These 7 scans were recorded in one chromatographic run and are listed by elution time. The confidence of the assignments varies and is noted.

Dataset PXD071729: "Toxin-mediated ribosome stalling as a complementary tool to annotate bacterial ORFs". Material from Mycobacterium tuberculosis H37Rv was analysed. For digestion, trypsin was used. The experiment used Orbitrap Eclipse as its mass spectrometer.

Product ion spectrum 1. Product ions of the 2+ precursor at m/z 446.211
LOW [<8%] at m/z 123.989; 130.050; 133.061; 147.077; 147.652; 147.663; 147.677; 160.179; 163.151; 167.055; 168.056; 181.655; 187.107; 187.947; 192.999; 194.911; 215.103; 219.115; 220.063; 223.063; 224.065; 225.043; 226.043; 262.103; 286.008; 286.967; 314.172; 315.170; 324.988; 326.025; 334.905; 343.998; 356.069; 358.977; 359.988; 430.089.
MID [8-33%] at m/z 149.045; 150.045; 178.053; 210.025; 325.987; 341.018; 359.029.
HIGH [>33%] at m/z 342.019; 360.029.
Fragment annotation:
130.050 → y_1-NH3+
147.077 → y_1+
187.107 → a_2+
215.103 → b_2+
262.103 → y_2+
314.172 → b_3+
Top hit: VDVVDTDQ as its M+1 isotope
Confidence in the match: 0.45
Competing matches: something unlisted (prob. 0.55)

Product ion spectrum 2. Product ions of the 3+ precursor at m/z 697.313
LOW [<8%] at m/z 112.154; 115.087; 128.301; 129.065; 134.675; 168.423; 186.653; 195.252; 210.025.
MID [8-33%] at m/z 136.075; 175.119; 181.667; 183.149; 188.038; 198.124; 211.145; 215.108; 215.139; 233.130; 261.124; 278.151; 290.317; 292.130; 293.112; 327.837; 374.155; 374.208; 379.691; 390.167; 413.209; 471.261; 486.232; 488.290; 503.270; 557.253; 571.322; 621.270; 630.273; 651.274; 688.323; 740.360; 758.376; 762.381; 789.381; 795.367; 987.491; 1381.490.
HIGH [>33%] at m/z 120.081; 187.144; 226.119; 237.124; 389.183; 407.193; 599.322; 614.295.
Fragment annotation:
120.081 → immonium F
187.144 → a_2+
215.139 → b_2+
237.124 → y_2+
389.183 → int VTGM
413.209 → b_4-H2O+
740.360 → b_8-H2O+
758.376 → b_8+
Top hit: TISEAGQAM[Oxidation]ASTEGNVTGMFA as its M+1 isotope
Confidence in the match: 0.35
Competing matches: TISEAGQAMASTEGNVTGM[Oxidation]FA as its M+1 isotope (prob. 0.25); something unlisted (prob. 0.40)
Localization is not certain.

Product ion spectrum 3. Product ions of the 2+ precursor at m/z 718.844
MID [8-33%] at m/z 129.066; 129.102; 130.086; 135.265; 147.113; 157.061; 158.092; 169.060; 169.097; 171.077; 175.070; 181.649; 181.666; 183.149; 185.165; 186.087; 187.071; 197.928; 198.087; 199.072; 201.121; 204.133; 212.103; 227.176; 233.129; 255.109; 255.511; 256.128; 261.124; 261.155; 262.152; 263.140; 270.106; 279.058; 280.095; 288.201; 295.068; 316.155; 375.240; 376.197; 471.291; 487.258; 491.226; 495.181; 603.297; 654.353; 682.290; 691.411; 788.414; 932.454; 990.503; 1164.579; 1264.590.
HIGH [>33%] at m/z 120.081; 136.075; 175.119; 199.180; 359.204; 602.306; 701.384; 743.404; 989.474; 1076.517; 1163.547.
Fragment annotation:
158.092 → y_1-NH3+
175.119 → y_1+
256.128 → b_3-H2O+
262.152 → y_2+
359.204 → y_3+
602.306 → y_5+
701.384 → y_6+
788.414 → y_7+
932.454 → y_9+
989.474 → y_10+
1076.517 → y_11+
1163.547 → y_12+
1264.590 → y_13+
Top hit: ATTSSGGSSVGWPSR
Confidence in the match: 0.99
Mods: none; Monoisotopic mass: 1435.6692 Da; Cleavages seen: 11 of 14; Cleavage: one end was not made by the enzyme

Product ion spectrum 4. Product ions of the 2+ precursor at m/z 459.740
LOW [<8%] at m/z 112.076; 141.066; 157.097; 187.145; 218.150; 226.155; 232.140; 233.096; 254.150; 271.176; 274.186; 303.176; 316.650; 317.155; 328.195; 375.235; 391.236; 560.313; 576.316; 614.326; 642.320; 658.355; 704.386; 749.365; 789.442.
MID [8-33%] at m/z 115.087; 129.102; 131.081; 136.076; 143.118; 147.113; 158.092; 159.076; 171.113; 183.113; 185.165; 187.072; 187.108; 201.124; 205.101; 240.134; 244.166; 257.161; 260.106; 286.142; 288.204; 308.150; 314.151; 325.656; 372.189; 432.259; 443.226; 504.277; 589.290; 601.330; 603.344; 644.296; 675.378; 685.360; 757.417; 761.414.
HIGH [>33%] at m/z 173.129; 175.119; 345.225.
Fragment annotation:
158.092 → y_1-NH3+
173.129 → a_2+
175.119 → y_1+
183.113 → b_2-H2O+
201.124 → b_2+
240.134 → b_3-H2O+
257.161 → y_2-NH3+
274.186 → y_2+
286.142 → y_5-H2O++
372.189 → y_3-NH3+
589.290 → y_5+
642.320 → y_6-H2O+
644.296 → b_7+
Top hit: TVGAAEDVR as its M+1 isotope
Confidence in the match: 0.95
Mods: none; Monoisotopic mass: 916.4614 Da; Cleavages seen: 4 of 8

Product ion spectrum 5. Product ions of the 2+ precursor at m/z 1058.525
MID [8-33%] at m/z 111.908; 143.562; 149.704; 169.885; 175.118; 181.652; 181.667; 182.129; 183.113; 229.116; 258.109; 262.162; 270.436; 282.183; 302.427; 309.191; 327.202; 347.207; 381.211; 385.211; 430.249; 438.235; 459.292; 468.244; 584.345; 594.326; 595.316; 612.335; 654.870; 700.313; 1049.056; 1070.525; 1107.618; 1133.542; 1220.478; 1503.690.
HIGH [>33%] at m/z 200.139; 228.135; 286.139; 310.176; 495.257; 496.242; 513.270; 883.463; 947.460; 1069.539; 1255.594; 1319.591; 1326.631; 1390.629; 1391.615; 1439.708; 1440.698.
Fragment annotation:
175.118 → y_1+
200.139 → a_2+
228.135 → b_2+
258.109 → int EQ
286.139 → int VEG
309.191 → b_3-H2O+
310.176 → b_3-NH3+
327.202 → b_3+
347.207 → y_3+
385.211 → int VVEG
438.235 → b_4-H2O+
495.257 → b_5-H2O+
496.242 → b_5-NH3+
513.270 → b_5+
584.345 → a_6+
594.326 → b_6-H2O+
595.316 → b_6-NH3+
612.335 → b_6+
883.463 → y_8-CH4SO+
947.460 → y_8+
1133.542 → y_10+
1255.594 → y_12-CH4SO+
1319.591 → y_12+
1326.631 → y_13-CH4SO+
1390.629 → y_13+
1439.708 → y_14-CH4SO+
1503.690 → y_14+
Top hit: QVVEGVLAGEGEPEQVM[Oxidation]TAR as its M+1 isotope
Confidence in the match: 0.99
Mods: oxidation on M17; Monoisotopic mass: 2114.0314 Da; Cleavages seen: 10 of 19

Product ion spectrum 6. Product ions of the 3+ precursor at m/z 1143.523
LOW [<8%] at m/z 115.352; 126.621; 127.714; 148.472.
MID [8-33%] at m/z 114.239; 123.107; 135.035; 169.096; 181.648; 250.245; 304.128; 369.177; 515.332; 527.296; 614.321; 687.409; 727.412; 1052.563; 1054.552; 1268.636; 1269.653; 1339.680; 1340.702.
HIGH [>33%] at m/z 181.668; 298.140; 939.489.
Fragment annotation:
169.096 → int PA
298.140 → int PAE
369.177 → int PAEA
527.296 → y_5+
614.321 → y_6+
727.412 → y_7+
939.489 → y_9+
1052.563 → y_10+
1268.636 → y_12+
1339.680 → y_13+
Top hit: TPQPDPDASLGC[Carbamidomethyl]GDGSPAEAYASELPDLSGPTPR as its M+3 isotope
Confidence in the match: 0.60
Competing matches: something unlisted (prob. 0.40)

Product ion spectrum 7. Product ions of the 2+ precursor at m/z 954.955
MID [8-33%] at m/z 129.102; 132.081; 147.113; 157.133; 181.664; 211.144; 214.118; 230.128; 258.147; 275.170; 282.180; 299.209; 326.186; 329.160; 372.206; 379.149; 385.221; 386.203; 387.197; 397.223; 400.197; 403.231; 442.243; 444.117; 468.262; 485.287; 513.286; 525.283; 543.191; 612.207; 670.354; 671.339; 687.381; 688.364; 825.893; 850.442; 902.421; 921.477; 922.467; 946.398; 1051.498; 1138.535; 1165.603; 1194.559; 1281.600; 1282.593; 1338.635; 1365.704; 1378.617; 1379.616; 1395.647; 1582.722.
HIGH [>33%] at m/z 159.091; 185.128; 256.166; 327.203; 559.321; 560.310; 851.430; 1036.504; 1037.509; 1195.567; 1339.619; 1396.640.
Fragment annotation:
129.102 → y_1-H2O+
147.113 → y_1+
157.133 → a_2+
159.091 → immonium W
185.128 → b_2+
214.118 → int AAA
256.166 → b_3+
258.147 → y_2-NH3+
275.170 → y_2+
299.209 → a_4+
327.203 → b_4+
329.160 → int AAW
385.221 → y_3-H2O+
386.203 → y_3-NH3+
400.197 → int AAAW
403.231 → y_3+
485.287 → a_5+
513.286 → b_5+
559.321 → y_5+
671.339 → y_6-NH3+
688.364 → y_6+
851.430 → y_7+
922.467 → y_8+
1051.498 → y_9+
1138.535 → y_10+
1195.567 → y_11+
1282.593 → y_12+
1339.619 → y_13+
1378.617 → y_14-H2O+
1379.616 → y_14-NH3+
1396.640 → y_14+
1582.722 → y_15+
Top hit: LAAAWGGSGSEAYQ[Deamidated]GVQQK
Confidence in the match: 0.90
Mods: deamidation on Q14; Monoisotopic mass: 1907.9014 Da; Cleavages seen: 16 of 18